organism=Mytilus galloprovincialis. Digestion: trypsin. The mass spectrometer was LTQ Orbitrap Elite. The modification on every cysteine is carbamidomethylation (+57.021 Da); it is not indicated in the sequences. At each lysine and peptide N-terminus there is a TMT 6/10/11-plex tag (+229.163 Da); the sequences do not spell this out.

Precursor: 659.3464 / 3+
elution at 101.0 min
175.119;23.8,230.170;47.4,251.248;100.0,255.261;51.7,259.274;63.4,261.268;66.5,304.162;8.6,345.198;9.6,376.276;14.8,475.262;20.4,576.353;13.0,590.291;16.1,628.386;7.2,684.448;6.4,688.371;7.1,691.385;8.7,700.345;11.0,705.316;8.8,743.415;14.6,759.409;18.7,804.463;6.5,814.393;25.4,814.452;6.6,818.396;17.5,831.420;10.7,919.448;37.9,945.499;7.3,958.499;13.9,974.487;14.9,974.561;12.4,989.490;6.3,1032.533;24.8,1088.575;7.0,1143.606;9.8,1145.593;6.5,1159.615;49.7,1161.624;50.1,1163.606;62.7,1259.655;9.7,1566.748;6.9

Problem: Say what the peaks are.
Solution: {"tag ion": 230.170, "y_8": 919.448, "b_5-17": 814.393, "y_9": 1032.533, "y_1": 175.119, "y_4": 475.262, "y_7": 818.396, "y_5": 590.291, "b_4-17": 700.345, "b_5": 831.420, "y_11": 1259.655, "b_1": 345.198, "y_6": 705.316}

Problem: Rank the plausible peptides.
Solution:
- DRTDNILTLDDQATR, probability 99%

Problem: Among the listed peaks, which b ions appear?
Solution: b1 and b5.